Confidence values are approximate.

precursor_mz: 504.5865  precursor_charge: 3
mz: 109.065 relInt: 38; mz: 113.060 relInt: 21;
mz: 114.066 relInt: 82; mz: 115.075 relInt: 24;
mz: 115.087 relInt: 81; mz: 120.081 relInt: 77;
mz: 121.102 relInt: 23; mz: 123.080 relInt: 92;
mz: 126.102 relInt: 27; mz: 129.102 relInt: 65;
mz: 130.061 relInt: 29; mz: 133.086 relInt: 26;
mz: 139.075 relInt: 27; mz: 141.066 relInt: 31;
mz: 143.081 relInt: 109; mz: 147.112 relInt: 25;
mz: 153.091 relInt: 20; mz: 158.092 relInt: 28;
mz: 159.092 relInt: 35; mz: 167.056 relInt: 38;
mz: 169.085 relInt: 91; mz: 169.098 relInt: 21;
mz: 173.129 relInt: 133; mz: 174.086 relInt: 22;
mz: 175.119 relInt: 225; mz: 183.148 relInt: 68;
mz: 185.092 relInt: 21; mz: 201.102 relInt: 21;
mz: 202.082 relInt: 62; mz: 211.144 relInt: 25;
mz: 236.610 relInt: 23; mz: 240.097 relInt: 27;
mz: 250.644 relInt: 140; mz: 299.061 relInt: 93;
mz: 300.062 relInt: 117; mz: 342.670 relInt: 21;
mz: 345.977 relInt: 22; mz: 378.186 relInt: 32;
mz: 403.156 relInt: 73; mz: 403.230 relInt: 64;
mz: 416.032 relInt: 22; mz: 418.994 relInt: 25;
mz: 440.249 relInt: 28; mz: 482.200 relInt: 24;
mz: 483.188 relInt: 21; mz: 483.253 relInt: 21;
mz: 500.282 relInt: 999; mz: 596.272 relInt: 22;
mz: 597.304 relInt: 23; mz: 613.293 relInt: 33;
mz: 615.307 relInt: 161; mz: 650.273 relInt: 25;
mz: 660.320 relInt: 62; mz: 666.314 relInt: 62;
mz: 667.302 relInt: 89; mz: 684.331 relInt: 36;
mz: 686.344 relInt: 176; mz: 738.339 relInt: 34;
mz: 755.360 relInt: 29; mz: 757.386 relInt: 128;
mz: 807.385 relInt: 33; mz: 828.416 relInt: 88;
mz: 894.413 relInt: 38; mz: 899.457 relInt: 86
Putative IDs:
- NSNSPLAAAADPLDR, 0.99
Formula: C62H102N20O24 | Calculated mass: 1510.7376 Da | Precursor mass error: +0.1 ppm | Bond coverage: 10 of 14 | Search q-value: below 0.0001 | Source protein: Uncharacterized protein (CHLRE_14g630847v5, A8IUU3) | Location: 114-128
Annotation:
* 175.119 = y1
* 403.230 = y3
* 500.282 = y4
* 250.644 = y4++
* 615.307 = y5
* 686.344 = y6
* 757.386 = y7
* 828.416 = y8
* 899.457 = y9
* 202.082 = b2
* 403.156 = b4
* 613.293 = b6
* 684.331 = b7
* 755.360 = b8
* 158.092 = y1-NH3
* 483.253 = y4-NH3
* 597.304 = y5-H2O
* 482.200 = b5-H2O
* 596.272 = b6-NH3
* 666.314 = b7-H2O
* 667.302 = b7-NH3
* 738.339 = b8-NH3
* 174.086 = a2
* 115.087 = internal AA-CO
* 143.081 = internal AA
* 183.148 = internal PL-CO
* 185.092 = internal SP
* 211.144 = internal PL

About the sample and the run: Organism(s): Chlamydomonas reinhardtii. The sample: material: soluble secretome of mating gametes; extract: SDS-PAGE gel slice, tryptic digest. Digestion was done with trypsin. Instrument for these spectra: Orbitrap Fusion.